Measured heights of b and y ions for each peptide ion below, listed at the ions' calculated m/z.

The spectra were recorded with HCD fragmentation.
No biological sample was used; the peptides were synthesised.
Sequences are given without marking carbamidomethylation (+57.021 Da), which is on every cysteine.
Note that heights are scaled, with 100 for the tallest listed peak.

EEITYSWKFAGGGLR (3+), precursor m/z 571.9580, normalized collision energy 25
	m/z 175.119 intensité 2 = y1
	m/z 259.092 intensité 15 = b2
	m/z 265.656 intensité 3 = y6(2+)
	m/z 339.190 intensité 2 = y7(2+)
	m/z 345.224 intensité 2 = y3
	m/z 372.177 intensité 2 = b3
	m/z 402.246 intensité 3 = y4
	m/z 403.238 intensité 10 = y8(2+)
	m/z 459.267 intensité 34 = y5
	m/z 496.277 intensité 13 = y9(2+)
	m/z 530.305 intensité 19 = y6
	m/z 539.793 intensité 56 = y10(2+)
	m/z 621.325 intensité 67 = y11(2+)
	m/z 671.849 intensité 100 = y12(2+)
	m/z 677.373 intensité 22 = y7
	m/z 728.391 intensité 46 = y13(2+)
	m/z 792.912 intensité 4 = y14(2+)
	m/z 805.468 intensité 4 = y8
	m/z 1078.579 intensité 2 = y10

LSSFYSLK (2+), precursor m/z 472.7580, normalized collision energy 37
	m/z 147.113 intensité 78 = y1
	m/z 201.123 intensité 40 = b2
	m/z 260.197 intensité 53 = y2
	m/z 288.155 intensité 2 = b3
	m/z 347.229 intensité 100 = y3
	m/z 510.292 intensité 68 = y4
	m/z 598.287 intensité 1 = b5
	m/z 657.361 intensité 23 = y5
	m/z 685.319 intensité 2 = b6
	m/z 744.393 intensité 37 = y6
	m/z 831.425 intensité 50 = y7

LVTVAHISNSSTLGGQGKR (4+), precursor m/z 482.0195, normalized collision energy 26
	m/z 175.119 intensité 3 = y1
	m/z 213.160 intensité 18 = b2
	m/z 273.161 intensité 3 = y5(2+)
	m/z 301.672 intensité 5 = y6(2+)
	m/z 358.214 intensité 6 = y7(2+)
	m/z 360.235 intensité 3 = y3
	m/z 408.738 intensité 4 = y8(2+)
	m/z 452.254 intensité 4 = y9(2+)
	m/z 481.255 intensité 10 = y14(3+)
	m/z 504.934 intensité 18 = y15(3+)
	m/z 537.957 intensité 9 = y16(3+)
	m/z 545.315 intensité 6 = y5
	m/z 552.791 intensité 3 = y11(2+)
	m/z 571.639 intensité 100 = y17(3+)
	m/z 596.307 intensité 13 = y12(2+)
	m/z 602.337 intensité 34 = y6
	m/z 604.662 intensité 15 = y18(3+)
	m/z 652.849 intensité 11 = y13(2+)
	m/z 715.421 intensité 10 = y7
	m/z 721.379 intensité 8 = y14(2+)
	m/z 756.898 intensité 14 = y15(2+)
	m/z 816.469 intensité 4 = y8

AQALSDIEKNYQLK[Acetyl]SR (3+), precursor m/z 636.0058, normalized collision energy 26
	m/z 136.074 intensité 1 = Imm-Y
	m/z 200.103 intensité 22 = b2
	m/z 262.151 intensité 1 = y2
	m/z 271.140 intensité 15 = b3
	m/z 384.224 intensité 2 = b4
	m/z 432.257 intensité 3 = y3
	m/z 539.804 intensité 2 = y8(2+)
	m/z 545.341 intensité 4 = y4
	m/z 604.325 intensité 4 = y9(2+)
	m/z 660.867 intensité 5 = y10(2+)
	m/z 673.399 intensité 4 = y5
	m/z 718.381 intensité 9 = y11(2+)
	m/z 761.897 intensité 40 = y12(2+)
	m/z 818.439 intensité 32 = y13(2+)
	m/z 836.462 intensité 3 = y6
	m/z 853.957 intensité 100 = y14(2+)
	m/z 950.505 intensité 4 = y7
	m/z 1078.600 intensité 2 = y8
	m/z 1207.643 intensité 2 = y9

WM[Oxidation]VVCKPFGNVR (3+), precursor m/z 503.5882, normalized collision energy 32
	m/z 175.119 intensité 6 = y1
	m/z 334.122 intensité 13 = b2
	m/z 345.190 intensité 18 = y6(2+)
	m/z 409.238 intensité 6 = y7(2+)
	m/z 433.190 intensité 6 = b3
	m/z 445.252 intensité 15 = y4
	m/z 489.253 intensité 13 = y8(2+)
	m/z 532.259 intensité 2 = b4
	m/z 538.787 intensité 13 = y9(2+)
	m/z 588.321 intensité 19 = y10(2+)
	m/z 592.320 intensité 17 = y5
	m/z 661.839 intensité 18 = y11(2+)
	m/z 689.373 intensité 100 = y6
	m/z 817.468 intensité 10 = y7
	m/z 977.499 intensité 14 = y8
	m/z 1076.567 intensité 5 = y9

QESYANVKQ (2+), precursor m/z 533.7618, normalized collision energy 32
	m/z 147.076 intensité 68 = y1
	m/z 258.108 intensité 19 = b2
	m/z 275.171 intensité 100 = y2
	m/z 345.140 intensité 9 = b3
	m/z 374.240 intensité 26 = y3
	m/z 488.283 intensité 37 = y4
	m/z 559.320 intensité 74 = y5
	m/z 722.383 intensité 22 = y6
	m/z 809.415 intensité 54 = y7
	m/z 938.458 intensité 11 = y8

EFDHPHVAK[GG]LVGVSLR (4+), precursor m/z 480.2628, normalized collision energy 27
	m/z 175.119 intensité 5 = y1
	m/z 237.655 intensité 2 = y4(2+)
	m/z 288.133 intensité 2 = b7(3+)
	m/z 288.203 intensité 3 = y2
	m/z 315.700 intensité 1 = y6(2+)
	m/z 375.235 intensité 42 = y3
	m/z 474.303 intensité 16 = y4
	m/z 528.830 intensité 1 = y9(2+)
	m/z 529.204 intensité 2 = b4
	m/z 531.325 intensité 100 = y5
	m/z 547.978 intensité 3 = y14(3+)
	m/z 588.283 intensité 2 = b9(2+)
	m/z 597.000 intensité 2 = y15(3+)
	m/z 630.393 intensité 13 = y6
	m/z 644.825 intensité 3 = b10(2+)
	m/z 695.420 intensité 2 = y12(2+)
	m/z 743.477 intensité 3 = y7
	m/z 933.421 intensité 1 = b8

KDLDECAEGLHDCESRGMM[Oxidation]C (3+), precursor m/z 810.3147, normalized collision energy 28
	m/z 179.048 intensité 71 = y1
	m/z 244.129 intensité 43 = b2
	m/z 326.084 intensité 21 = y2
	m/z 357.213 intensité 29 = b3
	m/z 472.240 intensité 50 = b4
	m/z 601.283 intensité 14 = b5
	m/z 634.782 intensité 29 = b11(2+)
	m/z 649.723 intensité 93 = y10(2+)
	m/z 692.296 intensité 50 = b12(2+)
	m/z 706.265 intensité 7 = y11(2+)
	m/z 734.775 intensité 36 = y12(2+)
	m/z 757.279 intensité 43 = y6
	m/z 761.313 intensité 14 = b6
	m/z 799.297 intensité 29 = y13(2+)
	m/z 832.351 intensité 14 = b7
	m/z 834.815 intensité 21 = y14(2+)
	m/z 836.833 intensité 14 = b14(2+)
	m/z 886.322 intensité 21 = y7
	m/z 914.831 intensité 36 = y15(2+)
	m/z 961.393 intensité 21 = b8
	m/z 979.352 intensité 64 = y16(2+)
	m/z 1018.415 intensité 21 = b9
	m/z 1036.865 intensité 57 = y17(2+)
	m/z 1046.352 intensité 50 = y8
	m/z 1052.430 intensité 14 = b18(2+)
	m/z 1093.407 intensité 64 = y18(2+)
	m/z 1125.948 intensité 14 = b19(2+)
	m/z 1131.499 intensité 64 = b10
	m/z 1150.921 intensité 100 = y19(2+)
	m/z 1161.379 intensité 79 = y9
	m/z 1298.438 intensité 29 = y10
	m/z 1468.544 intensité 7 = y12

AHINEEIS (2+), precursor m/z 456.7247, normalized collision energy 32
	m/z 106.050 intensité 49 = y1
	m/z 110.071 intensité 10 = Imm-H
	m/z 209.103 intensité 70 = b2
	m/z 219.134 intensité 13 = y2
	m/z 283.140 intensité 2 = b5(2+)
	m/z 322.187 intensité 52 = b3
	m/z 436.230 intensité 25 = b4
	m/z 565.273 intensité 74 = b5
	m/z 694.315 intensité 100 = b6
	m/z 807.400 intensité 5 = b7